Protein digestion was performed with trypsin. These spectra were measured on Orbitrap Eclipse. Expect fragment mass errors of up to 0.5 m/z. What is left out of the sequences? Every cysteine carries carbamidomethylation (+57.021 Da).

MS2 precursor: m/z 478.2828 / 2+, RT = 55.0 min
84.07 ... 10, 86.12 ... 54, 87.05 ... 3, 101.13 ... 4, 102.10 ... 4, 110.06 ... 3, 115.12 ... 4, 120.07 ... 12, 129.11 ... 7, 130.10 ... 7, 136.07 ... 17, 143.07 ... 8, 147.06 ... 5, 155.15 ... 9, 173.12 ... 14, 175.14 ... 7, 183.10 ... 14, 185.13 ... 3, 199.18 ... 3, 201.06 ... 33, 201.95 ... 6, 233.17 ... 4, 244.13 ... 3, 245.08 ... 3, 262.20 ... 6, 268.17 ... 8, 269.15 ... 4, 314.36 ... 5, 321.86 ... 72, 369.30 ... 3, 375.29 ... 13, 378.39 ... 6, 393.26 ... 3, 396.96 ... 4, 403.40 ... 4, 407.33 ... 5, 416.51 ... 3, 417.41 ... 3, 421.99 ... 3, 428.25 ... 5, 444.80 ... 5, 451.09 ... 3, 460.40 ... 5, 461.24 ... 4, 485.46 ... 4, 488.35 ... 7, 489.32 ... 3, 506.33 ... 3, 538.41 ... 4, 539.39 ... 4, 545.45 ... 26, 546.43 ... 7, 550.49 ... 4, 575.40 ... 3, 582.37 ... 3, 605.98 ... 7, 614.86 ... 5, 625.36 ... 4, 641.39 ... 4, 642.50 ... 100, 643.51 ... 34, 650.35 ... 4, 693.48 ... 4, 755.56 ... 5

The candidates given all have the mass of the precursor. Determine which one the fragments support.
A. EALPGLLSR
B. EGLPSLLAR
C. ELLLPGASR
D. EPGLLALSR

It is A, EALPGLLSR. Tally of matched b and y ions: 12 for A, 2 for B, 3 for C and 4 for D.

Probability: 99%
Labelled peaks:
* 175.14 = y1
* 262.20 = y2
* 375.29 = y3
* 488.35 = y4
* 545.45 = y5
* 642.50 = y6
* 321.86 = y6(2+)
* 755.56 = y7
* 201.06 = b2
* 314.36 = b3
* 625.36 = y6-NH3
* 183.10 = b2-H2O
* 393.26 = b4-H2O
* 102.10 = a1
* 173.12 = a2
* 86.12 = imm. L/I
* 546.43 = y5 M+1
* 643.51 = y6 M+1